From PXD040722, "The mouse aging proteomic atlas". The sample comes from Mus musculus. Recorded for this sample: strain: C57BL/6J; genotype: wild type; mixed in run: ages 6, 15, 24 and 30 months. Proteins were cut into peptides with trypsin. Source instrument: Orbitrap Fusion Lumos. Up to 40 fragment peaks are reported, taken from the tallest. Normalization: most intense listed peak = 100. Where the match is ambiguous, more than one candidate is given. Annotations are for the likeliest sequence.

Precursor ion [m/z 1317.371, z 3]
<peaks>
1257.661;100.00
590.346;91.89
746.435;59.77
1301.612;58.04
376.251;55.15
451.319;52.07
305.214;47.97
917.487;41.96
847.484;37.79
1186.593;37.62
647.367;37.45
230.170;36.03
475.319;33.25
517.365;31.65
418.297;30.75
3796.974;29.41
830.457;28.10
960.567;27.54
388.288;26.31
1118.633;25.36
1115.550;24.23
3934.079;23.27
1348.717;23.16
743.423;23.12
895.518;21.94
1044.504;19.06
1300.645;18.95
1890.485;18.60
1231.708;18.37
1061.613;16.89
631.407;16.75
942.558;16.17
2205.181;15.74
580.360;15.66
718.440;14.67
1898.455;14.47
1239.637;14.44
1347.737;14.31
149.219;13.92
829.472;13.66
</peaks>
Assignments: [(451.319, "y(1)"), (580.360, "y(2)"), (743.423, "y(3)"), (830.457, "y(4)"), (917.487, "y(5)"), (1257.661, "y(9)"), (376.251, "b(1)"), (475.319, "b(2)"), (590.346, "b(3)"), (647.367, "b(4)"), (746.435, "b(5)"), (847.484, "b(6)"), (960.567, "b(7)"), (1061.613, "b(8)"), (1118.633, "b(9)"), (1231.708, "b(10)"), (829.472, "b(6)-H2O"), (942.558, "b(7)-H2O"), (718.440, "a(5)"), (305.214, "cleaved tag")]
Candidate: (tmtpro)-AVDGVTLTGINQTGDQSGQNK(tmtpro)PGSVSSYEK(tmtpro)
Estimated probability: 0.99
Theoretical neutral mass: 3949.0850 Da; Share of listed intensity explained: 61%; Backbone bonds with an ion: 16 of 29; From protein: Protein kinase C and casein kinase substrate in neurons 2 (Pacsin2, A0A2R8W6S4); Residues: 147-176; Measured neutral mass: 3949.091 Da; Residues the ladder does not order: N11-K21, P22-V25